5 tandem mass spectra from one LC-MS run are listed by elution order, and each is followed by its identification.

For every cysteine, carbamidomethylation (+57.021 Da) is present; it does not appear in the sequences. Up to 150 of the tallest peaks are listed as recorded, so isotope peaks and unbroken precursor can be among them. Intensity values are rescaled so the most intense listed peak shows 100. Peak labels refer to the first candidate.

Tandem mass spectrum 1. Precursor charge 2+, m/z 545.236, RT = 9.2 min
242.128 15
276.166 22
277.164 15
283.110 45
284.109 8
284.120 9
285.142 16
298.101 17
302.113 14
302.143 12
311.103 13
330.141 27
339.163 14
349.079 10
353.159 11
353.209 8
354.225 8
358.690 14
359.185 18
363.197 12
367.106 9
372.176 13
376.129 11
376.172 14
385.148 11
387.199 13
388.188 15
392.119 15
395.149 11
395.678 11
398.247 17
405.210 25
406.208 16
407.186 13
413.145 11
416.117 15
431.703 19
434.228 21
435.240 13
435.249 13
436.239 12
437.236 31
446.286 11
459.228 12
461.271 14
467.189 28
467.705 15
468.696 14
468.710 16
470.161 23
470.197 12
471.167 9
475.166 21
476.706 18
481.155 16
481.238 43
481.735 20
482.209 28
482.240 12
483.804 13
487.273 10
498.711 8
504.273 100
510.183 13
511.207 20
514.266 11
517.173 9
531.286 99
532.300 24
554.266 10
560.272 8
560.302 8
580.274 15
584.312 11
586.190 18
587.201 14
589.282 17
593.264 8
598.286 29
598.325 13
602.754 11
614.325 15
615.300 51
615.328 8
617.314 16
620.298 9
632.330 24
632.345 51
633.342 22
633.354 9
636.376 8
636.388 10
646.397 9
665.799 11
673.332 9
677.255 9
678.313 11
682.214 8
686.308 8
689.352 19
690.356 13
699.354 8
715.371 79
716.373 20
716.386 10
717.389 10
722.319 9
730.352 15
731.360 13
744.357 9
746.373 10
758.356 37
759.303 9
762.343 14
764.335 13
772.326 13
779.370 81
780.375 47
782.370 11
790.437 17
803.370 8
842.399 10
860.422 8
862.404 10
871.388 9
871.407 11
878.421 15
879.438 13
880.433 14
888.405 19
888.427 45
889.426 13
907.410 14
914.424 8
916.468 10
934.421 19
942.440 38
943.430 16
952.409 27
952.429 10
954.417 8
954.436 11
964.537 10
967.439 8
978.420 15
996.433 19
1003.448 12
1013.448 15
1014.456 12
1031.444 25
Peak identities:
276.17  y2
405.21  y3
504.27  y4
632.33  y5
779.37  y6
942.44  y7
311.10  b2
586.19  b4
387.20  y3-H2O
388.19  y3-NH3
614.33  y5-H2O
615.30  y5-NH3
715.37  y6-CH4SO
762.34  y6-NH3
283.11  a2
615.33  y5-H2O isotope
716.37  y6-CH4SO isotope
780.38  y6 isotope
Best hit: M[Oxidation]YM[Oxidation]QVETR (99%)

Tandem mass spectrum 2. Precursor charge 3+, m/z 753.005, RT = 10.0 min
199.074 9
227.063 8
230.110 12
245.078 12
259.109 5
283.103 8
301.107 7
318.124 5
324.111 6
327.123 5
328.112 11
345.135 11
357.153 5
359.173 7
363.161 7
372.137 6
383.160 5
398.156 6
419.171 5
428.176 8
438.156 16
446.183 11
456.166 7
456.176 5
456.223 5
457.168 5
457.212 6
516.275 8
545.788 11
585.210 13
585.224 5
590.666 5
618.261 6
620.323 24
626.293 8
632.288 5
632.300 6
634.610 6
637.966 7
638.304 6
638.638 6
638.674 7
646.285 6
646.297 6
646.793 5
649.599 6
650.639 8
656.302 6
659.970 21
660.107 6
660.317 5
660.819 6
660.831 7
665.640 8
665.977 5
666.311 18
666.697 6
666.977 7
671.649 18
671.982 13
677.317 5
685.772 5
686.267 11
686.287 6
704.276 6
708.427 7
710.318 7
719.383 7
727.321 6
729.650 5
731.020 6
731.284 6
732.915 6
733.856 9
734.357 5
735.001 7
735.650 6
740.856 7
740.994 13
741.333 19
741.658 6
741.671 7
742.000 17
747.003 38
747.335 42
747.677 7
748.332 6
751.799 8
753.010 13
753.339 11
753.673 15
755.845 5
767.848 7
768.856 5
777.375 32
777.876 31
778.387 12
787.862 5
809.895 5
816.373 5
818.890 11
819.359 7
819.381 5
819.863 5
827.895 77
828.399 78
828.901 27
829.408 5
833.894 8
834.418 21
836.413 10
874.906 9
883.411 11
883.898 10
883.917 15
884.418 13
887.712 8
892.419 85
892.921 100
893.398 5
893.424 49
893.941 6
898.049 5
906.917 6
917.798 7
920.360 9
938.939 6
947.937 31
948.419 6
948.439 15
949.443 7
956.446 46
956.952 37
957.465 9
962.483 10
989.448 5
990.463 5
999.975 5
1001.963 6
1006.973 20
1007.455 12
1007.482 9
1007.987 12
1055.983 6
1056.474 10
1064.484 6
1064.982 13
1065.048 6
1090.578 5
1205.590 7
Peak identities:
620.32  y5
719.38  y6
834.42  y7
962.48  y8
1090.58  y9
545.79  y9++
1205.59  y10
660.32  y11++
733.86  y12++
777.38  y13++
827.90  y14++
892.42  y15++
956.45  y16++
637.97  y16+++
1006.97  y17++
671.65  y17+++
1064.48  y18++
245.08  b2
704.28  b6
819.36  b14++
516.28  y4-NH3
818.89  y14-H2O++
819.38  y14-NH3++
883.41  y15-H2O++
883.92  y15-NH3++
947.94  y16-NH3++
1055.98  y18-NH3++
227.06  b2-H2O
328.11  b3-H2O
456.17  b4-H2O
585.21  b5-H2O
686.27  b6-H2O
920.36  b8-H2O
318.12  a3
747.00  precursor-H2O+++
753.01  precursor+++
457.17  b4-H2O isotope
638.30  y16+++ isotope
638.64  y16+++ 2nd isotope
660.82  y11++ isotope
671.98  y17+++ isotope
734.36  y12++ isotope
747.34  precursor-H2O+++ isotope
753.34  precursor+++ isotope
753.67  precursor+++ 2nd isotope
777.88  y13++ isotope
819.86  b14++ isotope
828.40  y14++ isotope
828.90  y14++ 2nd isotope
829.41  y14++ 3rd isotope
884.42  y15-NH3++ isotope
892.92  y15++ isotope
893.42  y15++ 2nd isotope
948.44  y16-NH3++ isotope
956.95  y16++ isotope
1007.48  y17++ isotope
1007.99  y17++ 2nd isotope
1064.98  y18++ isotope
Best hit: EDTQETSFNDKQDVSEKEK (99%)

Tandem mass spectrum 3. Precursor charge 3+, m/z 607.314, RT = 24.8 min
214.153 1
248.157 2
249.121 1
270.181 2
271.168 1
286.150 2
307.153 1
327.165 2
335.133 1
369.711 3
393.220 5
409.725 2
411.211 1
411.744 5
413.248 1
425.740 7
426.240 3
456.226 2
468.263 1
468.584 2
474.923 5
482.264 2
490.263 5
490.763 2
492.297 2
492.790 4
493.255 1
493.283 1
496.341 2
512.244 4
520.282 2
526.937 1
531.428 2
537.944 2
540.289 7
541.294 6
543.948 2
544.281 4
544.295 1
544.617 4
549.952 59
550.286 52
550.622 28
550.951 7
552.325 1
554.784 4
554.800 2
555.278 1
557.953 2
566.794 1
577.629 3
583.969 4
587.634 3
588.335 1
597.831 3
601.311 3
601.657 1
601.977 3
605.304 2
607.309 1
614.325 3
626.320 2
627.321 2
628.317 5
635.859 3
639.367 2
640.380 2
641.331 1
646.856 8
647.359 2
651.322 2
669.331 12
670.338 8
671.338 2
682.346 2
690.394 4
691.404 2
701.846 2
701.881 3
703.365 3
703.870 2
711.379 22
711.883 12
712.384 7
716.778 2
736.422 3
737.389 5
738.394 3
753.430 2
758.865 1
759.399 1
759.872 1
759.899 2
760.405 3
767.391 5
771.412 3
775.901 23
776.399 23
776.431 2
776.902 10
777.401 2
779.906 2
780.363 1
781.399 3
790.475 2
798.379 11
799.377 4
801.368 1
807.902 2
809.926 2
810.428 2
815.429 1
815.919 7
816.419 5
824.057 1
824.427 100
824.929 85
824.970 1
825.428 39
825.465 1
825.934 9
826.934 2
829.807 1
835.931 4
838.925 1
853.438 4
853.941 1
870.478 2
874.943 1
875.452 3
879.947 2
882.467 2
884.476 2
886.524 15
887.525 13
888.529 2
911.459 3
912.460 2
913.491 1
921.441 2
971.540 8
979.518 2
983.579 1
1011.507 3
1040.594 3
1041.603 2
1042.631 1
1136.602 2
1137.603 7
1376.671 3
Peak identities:
393.22  y3
540.29  y4
669.33  y5
798.38  y6
911.46  y7
456.23  y7++
520.28  y8++
1136.60  y9
646.86  y10++
711.38  y11++
775.90  y12++
824.43  y13++
549.95  y13+++
874.94  y14++
781.40  b7
651.32  y5-H2O
780.36  y6-H2O
767.39  y12-NH3++
815.43  y13-H2O++
815.92  y13-NH3++
601.31  precursor-H2O+++
286.15  internal-ER
512.24  internal-PEER
737.39  internal-PEERPK
550.29  y13+++ isotope
550.62  y13+++ 2nd isotope
550.95  y13+++ 3rd isotope
647.36  y10++ isotope
670.34  y5 isotope
671.34  y5 2nd isotope
711.88  y11++ isotope
712.38  y11++ 2nd isotope
738.39  internal-PEERPK isotope
776.40  y12++ isotope
776.90  y12++ 2nd isotope
777.40  y12++ 3rd isotope
799.38  y6 isotope
816.42  y13-NH3++ isotope
824.93  y13++ isotope
825.43  y13++ 2nd isotope
825.93  y13++ 3rd isotope
875.45  y14++ isotope
912.46  y7 isotope
Best hit: ATPEERPKLEEFFAR (99%)

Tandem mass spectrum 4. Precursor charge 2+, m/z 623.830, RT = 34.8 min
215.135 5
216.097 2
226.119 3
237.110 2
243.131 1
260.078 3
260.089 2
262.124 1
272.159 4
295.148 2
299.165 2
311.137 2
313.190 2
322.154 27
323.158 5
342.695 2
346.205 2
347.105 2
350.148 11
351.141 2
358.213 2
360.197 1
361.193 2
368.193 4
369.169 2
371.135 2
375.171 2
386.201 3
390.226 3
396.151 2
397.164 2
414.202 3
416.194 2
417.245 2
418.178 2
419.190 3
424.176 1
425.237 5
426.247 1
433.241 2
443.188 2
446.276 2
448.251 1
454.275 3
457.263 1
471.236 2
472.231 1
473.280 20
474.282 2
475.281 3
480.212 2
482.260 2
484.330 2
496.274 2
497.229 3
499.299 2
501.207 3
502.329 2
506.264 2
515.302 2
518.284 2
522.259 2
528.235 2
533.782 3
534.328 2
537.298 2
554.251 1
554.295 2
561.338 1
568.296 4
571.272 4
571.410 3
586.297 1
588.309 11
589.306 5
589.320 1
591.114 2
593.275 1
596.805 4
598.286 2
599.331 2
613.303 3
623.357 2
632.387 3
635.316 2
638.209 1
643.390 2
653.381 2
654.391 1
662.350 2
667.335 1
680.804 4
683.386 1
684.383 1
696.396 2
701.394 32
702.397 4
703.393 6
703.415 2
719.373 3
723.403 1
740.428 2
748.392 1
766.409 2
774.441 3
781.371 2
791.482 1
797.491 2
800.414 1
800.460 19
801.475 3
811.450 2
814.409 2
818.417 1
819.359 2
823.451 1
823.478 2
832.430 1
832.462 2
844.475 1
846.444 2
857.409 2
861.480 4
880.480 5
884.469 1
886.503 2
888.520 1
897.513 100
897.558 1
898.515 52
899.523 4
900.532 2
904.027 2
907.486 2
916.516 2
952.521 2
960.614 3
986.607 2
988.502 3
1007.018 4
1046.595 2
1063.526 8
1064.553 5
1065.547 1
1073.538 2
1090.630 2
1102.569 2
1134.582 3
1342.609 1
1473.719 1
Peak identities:
473.28  y4
588.31  y5
701.39  y6
800.46  y7
897.51  y8
350.15  b2
683.39  y6-H2O
880.48  y8-NH3
533.78  y9-NH3++
322.15  a2
425.24  internal-PVLD
323.16  a2 isotope
474.28  y4 isotope
702.40  y6 isotope
898.52  y8 isotope
899.52  y8 2nd isotope
900.53  y8 3rd isotope
Best hit: YWPVLDNALR (99%)

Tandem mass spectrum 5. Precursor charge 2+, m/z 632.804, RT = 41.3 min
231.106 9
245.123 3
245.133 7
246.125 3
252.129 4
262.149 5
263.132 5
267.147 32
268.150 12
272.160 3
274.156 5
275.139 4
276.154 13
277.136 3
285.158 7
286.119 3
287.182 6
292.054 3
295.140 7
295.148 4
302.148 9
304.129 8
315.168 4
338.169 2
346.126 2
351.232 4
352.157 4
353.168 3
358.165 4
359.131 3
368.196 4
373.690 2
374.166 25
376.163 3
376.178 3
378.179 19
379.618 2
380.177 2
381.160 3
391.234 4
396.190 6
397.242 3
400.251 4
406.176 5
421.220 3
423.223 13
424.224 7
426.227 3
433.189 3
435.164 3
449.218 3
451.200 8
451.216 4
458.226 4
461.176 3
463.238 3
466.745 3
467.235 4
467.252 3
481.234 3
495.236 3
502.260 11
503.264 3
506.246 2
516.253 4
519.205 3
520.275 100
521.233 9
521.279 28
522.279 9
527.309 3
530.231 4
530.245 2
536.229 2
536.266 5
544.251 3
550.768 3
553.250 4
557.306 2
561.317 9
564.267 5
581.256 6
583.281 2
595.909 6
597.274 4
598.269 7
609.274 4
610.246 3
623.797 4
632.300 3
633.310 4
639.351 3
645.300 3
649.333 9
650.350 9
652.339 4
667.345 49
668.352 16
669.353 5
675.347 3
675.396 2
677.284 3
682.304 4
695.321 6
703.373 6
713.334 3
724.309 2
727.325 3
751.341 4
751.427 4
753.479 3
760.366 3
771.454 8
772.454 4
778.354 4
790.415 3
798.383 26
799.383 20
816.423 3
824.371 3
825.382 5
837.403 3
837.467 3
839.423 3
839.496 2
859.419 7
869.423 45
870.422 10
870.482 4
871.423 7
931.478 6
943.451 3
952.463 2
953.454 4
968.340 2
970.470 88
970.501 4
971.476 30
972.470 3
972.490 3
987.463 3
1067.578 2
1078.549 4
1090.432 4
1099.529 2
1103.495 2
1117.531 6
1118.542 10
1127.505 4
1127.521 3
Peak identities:
276.15  y2
423.22  y3
520.28  y4
667.35  y5
798.38  y6
869.42  y7
970.47  y8
1117.53  y9
295.15  b2
396.19  b3
598.27  b5
502.26  y4-H2O
649.33  y5-H2O
952.46  y8-H2O
1099.53  y9-H2O
277.14  b2-H2O
378.18  b3-H2O
449.22  b4-H2O
727.33  b6-H2O
824.37  b7-H2O
267.15  a2
368.20  a3
623.80  precursor-H2O++
286.12  internal-TAM-H2O
304.13  internal-TAM
451.20  internal-FTAM
268.15  a2 isotope
424.22  y3 isotope
503.26  y4-H2O isotope
521.28  y4 isotope
522.28  y4 2nd isotope
668.35  y5 isotope
669.35  y5 2nd isotope
799.38  y6 isotope
870.42  y7 isotope
871.42  y7 2nd isotope
971.48  y8 isotope
Best hit: FFTAMFPFEK (99%)

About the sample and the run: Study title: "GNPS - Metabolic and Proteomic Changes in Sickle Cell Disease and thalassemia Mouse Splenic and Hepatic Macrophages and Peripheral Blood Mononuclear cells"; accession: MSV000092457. organism=Mus musculus. The study asks how macrophage metabolism and proteome are reprogrammed in two mouse models of beta-globin disorders: Berkeley sickle cell mice (Berk-ss) and beta-thalassemia mice (Hbbth3/+). Both are compared with background C57BL6/J mice. Spleen macrophages, liver macrophages and peripheral blood mononuclear cells were profiled by metabolomics and proteomics. Macrophages isolated from spleen and liver, plus peripheral blood mononuclear cells, from mice; metabolomic and proteomic LC-MS on a timsTOF Pro 2. The sample: material: spleen macrophages; health: beta-thalassemia; genotype: Hbbth3/+ (heterozygous beta1/beta2 globin deletion). The peptides result from digestion with trypsin. Measured on timsTOF Pro 2.